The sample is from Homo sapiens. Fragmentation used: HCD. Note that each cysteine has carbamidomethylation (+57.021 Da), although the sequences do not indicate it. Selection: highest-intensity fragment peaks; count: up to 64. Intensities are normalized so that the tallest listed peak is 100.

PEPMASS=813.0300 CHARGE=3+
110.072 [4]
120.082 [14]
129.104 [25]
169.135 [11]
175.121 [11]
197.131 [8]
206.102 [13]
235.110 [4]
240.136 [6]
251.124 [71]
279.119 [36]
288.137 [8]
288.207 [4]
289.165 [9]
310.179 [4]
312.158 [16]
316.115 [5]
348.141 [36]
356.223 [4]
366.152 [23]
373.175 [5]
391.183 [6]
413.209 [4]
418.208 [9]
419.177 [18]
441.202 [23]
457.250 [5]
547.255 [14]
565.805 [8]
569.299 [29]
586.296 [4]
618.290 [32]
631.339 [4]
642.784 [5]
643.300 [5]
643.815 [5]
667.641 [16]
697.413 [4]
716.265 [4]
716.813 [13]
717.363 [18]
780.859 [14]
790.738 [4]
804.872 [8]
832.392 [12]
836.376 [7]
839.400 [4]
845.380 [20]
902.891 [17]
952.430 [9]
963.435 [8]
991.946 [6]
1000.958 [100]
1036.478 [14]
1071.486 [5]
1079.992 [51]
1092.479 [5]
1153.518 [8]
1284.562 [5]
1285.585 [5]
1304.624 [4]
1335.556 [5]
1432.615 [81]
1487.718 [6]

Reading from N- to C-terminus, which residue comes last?
The residue is arginine (R).

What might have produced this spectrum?
MFSAPVDEKPGGEEMDVAEENR
Posterior probability: 0.99

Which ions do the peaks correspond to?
[(120.082, "imm(F)"), (169.135, "int(PV-CO)"), (175.121, "y1"), (197.131, "int(PV)"), (235.110, "int(FS)"), (251.124, "a2"), (279.119, "b2"), (289.165, "y2"), (312.158, "int(PVD)"), (316.115, "int(GEE)"), (348.141, "b3-H2O"), (366.152, "b3"), (373.175, "int(DEK)"), (418.208, "y3"), (419.177, "b4-H2O"), (441.202, "int(PVDE)"), (547.255, "y4"), (569.299, "int(PVDEK)"), (618.290, "y5"), (716.813, "y13++"), (717.363, "y6"), (780.859, "y14++"), (832.392, "y7"), (836.376, "y15-H2O++"), (845.380, "y15++"), (902.891, "y16++"), (952.430, "y17++"), (963.435, "y8"), (991.946, "y18-H2O++"), (1000.958, "y18++"), (1036.478, "y19++"), (1071.486, "y20-NH3++"), (1079.992, "y20++"), (1092.479, "y9"), (1153.518, "y21++"), (1335.556, "y12"), (1432.615, "y13")]

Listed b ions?
b2 and b3.

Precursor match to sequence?
Theoretical m/z 813.0264; mass error +4.4 ppm.